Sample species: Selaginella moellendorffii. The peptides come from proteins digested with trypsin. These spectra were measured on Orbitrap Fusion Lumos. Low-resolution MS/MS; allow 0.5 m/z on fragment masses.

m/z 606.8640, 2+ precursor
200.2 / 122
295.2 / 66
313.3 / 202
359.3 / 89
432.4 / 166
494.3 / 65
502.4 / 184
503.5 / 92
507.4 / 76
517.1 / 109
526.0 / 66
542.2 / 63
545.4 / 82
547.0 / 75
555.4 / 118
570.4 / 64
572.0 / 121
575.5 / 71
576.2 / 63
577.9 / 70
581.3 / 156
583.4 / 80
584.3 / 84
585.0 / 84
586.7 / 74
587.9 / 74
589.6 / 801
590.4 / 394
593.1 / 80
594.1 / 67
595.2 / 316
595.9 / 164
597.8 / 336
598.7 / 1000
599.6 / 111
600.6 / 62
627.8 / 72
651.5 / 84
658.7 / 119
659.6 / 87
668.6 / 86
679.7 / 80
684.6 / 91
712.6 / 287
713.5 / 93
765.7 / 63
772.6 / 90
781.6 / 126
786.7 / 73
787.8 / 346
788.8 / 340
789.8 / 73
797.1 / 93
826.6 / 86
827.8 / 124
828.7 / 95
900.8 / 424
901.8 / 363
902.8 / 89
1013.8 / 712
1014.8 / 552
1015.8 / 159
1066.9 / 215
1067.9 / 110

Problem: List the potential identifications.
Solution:
1. AQLLEILDGLK, 0.99

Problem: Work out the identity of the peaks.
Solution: 200.2 (b2); 295.2 (b3-H2O); 313.3 (b3); 432.4 (y4); 507.4 (y9^2); 545.4 (y5); 555.4 (b5); 597.8 (p-H2O^2); 651.5 (b6-NH3); 658.7 (y6); 668.6 (b6); 781.6 (b7); 787.8 (y7); 900.8 (y8); 1013.8 (y9); 1014.8 (y9 13C); 1066.9 (b10); 1067.9 (b10 13C)

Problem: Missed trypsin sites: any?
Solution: None.